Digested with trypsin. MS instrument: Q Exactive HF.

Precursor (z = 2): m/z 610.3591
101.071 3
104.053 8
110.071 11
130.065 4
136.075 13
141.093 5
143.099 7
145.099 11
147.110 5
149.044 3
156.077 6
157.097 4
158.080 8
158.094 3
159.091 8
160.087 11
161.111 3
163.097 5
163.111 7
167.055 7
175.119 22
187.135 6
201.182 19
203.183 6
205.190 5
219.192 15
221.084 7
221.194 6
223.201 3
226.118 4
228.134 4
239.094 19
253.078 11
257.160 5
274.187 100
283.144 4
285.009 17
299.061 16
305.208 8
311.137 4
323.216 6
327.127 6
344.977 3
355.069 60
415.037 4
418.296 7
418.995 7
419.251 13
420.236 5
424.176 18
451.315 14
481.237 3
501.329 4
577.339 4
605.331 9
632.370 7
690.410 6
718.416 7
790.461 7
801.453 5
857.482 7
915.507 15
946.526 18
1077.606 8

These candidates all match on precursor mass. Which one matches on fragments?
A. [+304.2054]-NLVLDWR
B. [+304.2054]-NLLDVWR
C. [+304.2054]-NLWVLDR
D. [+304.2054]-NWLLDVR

Answer: D
How many b and y ions does each candidate match? 3 for A, 3 for B, 4 for C and 7 for D.

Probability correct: 0.95
Interpreted peaks:
m/z 158.094: y1-NH3
m/z 159.091: imm W
m/z 175.119: y1
m/z 257.160: y2-NH3
m/z 274.187: y2
m/z 419.251: b1
m/z 577.339: a2
m/z 605.331: b2
m/z 718.416: b3
m/z 801.453: y6
m/z 946.526: b5